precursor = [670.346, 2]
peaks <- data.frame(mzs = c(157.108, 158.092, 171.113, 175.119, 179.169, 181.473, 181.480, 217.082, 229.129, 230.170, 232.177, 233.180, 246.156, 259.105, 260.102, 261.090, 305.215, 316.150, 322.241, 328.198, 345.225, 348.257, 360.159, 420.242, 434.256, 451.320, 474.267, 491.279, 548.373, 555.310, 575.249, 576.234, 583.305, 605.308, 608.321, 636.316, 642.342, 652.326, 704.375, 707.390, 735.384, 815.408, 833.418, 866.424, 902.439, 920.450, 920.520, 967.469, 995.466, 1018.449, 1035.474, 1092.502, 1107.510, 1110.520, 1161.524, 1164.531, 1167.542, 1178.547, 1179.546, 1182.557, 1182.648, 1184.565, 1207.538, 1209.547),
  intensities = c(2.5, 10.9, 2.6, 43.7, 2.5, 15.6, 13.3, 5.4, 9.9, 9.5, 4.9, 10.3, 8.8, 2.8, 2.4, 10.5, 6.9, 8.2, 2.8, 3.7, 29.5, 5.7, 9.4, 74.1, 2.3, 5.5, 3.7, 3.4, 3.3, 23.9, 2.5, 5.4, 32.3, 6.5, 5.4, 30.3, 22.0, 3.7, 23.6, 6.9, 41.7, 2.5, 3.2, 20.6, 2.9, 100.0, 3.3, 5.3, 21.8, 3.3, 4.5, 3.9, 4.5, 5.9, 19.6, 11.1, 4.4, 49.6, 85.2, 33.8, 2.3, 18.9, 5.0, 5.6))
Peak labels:
920.450 y8
420.242 b1
175.119 y1
735.384 b4
636.316 b3
345.225 y3
704.375 y6
995.466 b6
866.424 b5
158.092 y1-NH3
261.090 internal ME
229.129 y2-NH3
360.159 internal EVM
246.156 y2
316.150 internal SEV
305.215 cleaved tag
707.390 a4
605.308 y5
217.082 internal SE
608.321 a3
967.469 a6
474.267 y4
328.198 y3-NH3
833.418 y7
902.439 y8-H2O
171.113 internal VA
815.408 y7-H2O
157.108 y1-H2O
Shortlist:
- [TMTpro]-DSEVMEVAR, 99%
Mods: a TMTpro tag on the N-terminus | Elemental formula: C49[13C]7H95N13[15N]2O20S | Explained intensity: 54% | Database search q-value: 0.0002 | Precursor neutral mass: 1338.677 Da

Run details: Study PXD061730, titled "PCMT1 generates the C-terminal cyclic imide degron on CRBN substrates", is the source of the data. Species in the dataset: Homo sapiens and Mus musculus. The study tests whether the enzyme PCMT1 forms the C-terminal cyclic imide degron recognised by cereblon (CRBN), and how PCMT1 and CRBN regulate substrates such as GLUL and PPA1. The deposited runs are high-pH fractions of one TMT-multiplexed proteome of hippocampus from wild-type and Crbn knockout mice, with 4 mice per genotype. Recorded for this sample: run type: fraction series; material: hippocampus; tmt channels: wild type and Crbn knockout mice (4 each); fraction: 4. Digestion was done with trypsin. How were the spectra acquired? On Orbitrap Eclipse, using HCD.